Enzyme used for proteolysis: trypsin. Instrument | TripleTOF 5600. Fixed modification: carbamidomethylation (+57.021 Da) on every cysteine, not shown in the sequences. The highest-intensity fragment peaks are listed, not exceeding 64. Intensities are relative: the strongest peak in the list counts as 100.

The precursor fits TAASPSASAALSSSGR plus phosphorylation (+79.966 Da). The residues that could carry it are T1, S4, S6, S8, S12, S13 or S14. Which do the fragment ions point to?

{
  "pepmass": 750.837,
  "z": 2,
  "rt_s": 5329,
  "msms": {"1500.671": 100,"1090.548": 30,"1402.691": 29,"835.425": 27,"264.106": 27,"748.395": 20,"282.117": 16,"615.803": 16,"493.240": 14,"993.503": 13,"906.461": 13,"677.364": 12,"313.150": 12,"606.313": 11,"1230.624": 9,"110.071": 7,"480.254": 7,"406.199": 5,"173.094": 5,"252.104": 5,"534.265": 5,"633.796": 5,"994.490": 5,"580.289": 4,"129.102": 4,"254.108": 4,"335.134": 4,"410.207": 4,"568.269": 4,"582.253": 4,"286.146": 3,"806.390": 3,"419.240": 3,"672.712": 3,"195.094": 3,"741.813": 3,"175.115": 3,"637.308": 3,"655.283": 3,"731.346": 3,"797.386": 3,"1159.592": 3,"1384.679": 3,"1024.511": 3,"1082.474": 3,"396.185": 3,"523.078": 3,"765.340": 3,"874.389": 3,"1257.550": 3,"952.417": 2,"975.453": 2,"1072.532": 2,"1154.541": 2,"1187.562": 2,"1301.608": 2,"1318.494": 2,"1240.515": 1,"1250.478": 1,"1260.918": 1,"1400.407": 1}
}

y11 at 993.503 and y12 at 1090.548 can be explained by S4 but not by S6. The observation of b2 at 173.094 and y13 at 1257.550 is consistent with S4 and inconsistent with T1. Supporting ion data: y9 at 835.425, y11 at 993.503 and y12 at 1090.548. Fit: S4, not S8. So it is S4: TAAS(+79.97)PSASAALSSSGR.

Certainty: 99%
Peak labels: 173.094 b2, 313.150 b4-H3PO4, 406.199 y4, 410.207 b5-H3PO4, 493.240 y5, 568.269 b7-H3PO4, 580.289 y13-H3PO4^2, 606.313 y6, 615.803 y14-H3PO4^2, 677.364 y7, 748.395 y8, 797.386 b10-H3PO4, 835.425 y9, 906.461 y10, 993.503 y11, 1072.532 y12-H2O, 1090.548 y12, 1159.592 y13-H3PO4, 1230.624 y14-H3PO4, 1240.515 y13-NH3, 1257.550 y13, 1500.671 parent